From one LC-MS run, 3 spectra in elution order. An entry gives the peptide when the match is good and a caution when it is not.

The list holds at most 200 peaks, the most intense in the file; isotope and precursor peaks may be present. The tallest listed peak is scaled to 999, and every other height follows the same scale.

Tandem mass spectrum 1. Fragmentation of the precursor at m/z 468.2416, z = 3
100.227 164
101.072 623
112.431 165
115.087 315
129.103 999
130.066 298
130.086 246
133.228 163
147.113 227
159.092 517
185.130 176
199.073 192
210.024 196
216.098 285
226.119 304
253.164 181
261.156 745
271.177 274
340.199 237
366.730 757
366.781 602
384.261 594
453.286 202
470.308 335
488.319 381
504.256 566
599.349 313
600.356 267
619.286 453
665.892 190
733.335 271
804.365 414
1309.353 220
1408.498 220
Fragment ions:
147.113 → y1 +K
261.156 → y2 +N
504.256 → y4 +GW
619.286 → y5 +N(deam)
733.335 → y6 +N
804.365 → y7 +A
271.177 → b3 +KAA
384.261 → b4 +L
599.349 → b6 +SQ
129.103 → y1-H2O
130.086 → y1-NH3
253.164 → b3-H2O
453.286 → b5-H2O
185.130 → AL internal
216.098 → SQ internal
101.072 → imm Q
159.092 → imm W
Sequences that fit: {"KAALSQANN(deam)GWNK": "99%"}

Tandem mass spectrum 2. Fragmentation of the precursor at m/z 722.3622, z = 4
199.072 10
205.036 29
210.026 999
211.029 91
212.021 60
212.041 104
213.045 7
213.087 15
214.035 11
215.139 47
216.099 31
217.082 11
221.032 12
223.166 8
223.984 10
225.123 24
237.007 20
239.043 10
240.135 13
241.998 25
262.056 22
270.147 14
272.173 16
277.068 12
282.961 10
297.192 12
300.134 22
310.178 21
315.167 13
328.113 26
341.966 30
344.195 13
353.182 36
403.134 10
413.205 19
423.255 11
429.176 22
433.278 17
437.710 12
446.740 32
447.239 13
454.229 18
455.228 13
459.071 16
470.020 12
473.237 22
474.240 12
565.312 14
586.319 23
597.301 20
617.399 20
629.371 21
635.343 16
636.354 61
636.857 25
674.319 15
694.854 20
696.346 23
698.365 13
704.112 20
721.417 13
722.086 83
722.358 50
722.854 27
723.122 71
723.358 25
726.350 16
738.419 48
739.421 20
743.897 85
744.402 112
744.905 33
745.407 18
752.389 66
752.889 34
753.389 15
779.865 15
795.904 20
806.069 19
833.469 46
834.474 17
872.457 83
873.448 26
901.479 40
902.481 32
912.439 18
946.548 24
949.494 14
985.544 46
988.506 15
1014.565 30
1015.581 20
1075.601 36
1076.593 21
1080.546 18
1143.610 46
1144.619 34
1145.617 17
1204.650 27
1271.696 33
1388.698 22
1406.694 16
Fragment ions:
433.278 → y4
617.399 → y6 +AL
833.469 → y8 +SE
946.548 → y9 +L
1075.601 → y10 +E
1204.650 → y11 +E
752.389 → y13++ +PW(ox)
795.904 → y14++ +S
1388.698 → y12-H2O
694.854 → y12-H2O++
225.123 → b2-H2O
353.182 → b3-H2O
454.229 → b4-H2O
215.139 → a2
752.889 → y13++ isotope
753.389 → y13++ 2nd isotope
834.474 → y8 isotope
Sequences that fit: {"ELQTPAKENGEVSPW(ox)EELSEALSAKK": "40%", "another sequence or form": "60%"}

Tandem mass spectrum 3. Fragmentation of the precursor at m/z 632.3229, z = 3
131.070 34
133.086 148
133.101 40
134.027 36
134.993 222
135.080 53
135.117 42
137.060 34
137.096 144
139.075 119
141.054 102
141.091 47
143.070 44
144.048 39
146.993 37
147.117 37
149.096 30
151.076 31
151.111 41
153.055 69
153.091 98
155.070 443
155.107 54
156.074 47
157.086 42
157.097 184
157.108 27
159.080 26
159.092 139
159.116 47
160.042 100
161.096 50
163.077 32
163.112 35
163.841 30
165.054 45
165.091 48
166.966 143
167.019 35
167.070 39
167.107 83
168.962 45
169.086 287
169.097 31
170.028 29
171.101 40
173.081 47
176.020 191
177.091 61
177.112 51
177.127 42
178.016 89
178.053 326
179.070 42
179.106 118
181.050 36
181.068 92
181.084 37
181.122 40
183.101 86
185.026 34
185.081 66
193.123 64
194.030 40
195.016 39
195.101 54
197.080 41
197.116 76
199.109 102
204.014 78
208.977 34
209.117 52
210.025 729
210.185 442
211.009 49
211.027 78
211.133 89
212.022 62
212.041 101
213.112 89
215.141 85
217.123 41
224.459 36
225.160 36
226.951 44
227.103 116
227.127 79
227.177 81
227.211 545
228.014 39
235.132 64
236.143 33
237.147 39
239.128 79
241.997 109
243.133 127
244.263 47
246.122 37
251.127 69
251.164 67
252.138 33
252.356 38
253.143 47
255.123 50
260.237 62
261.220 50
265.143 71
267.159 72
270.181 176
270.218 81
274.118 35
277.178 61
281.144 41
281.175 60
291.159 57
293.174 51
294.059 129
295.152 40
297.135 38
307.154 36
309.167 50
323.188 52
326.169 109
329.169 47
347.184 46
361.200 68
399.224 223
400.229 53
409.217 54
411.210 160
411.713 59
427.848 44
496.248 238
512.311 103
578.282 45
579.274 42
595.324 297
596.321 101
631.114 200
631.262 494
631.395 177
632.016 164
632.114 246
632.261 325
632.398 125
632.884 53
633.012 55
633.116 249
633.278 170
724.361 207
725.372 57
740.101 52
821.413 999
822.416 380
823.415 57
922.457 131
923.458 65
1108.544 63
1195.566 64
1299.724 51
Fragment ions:
409.217 → y3 +SFR
496.248 → y4 +S
595.324 → y5 +V
724.361 → y6 +E
821.413 → y7 +P
411.210 → y7++
922.457 → y8 +T
1108.544 → y9 +W
1195.566 → y10 +S
157.097 → b1 +(carb)-L
270.181 → b2 +I
399.224 → b3 +E
512.311 → b4 +L
157.108 → y1-H2O
578.282 → y5-NH3
326.169 → PEV internal
159.092 → imm W
400.229 → b3 isotope
411.713 → y7++ isotope
822.416 → y7 isotope
823.415 → y7 2nd isotope
923.458 → y8 isotope
Sequences that fit: {"(carb)-LIELTSSWTPEVSSFR": "90%"}

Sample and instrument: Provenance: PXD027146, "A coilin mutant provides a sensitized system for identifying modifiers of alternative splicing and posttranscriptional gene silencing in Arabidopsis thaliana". Species: Arabidopsis thaliana. Protease for the digest: trypsin. MS instrument: Q Exactive | fragmentation: HCD.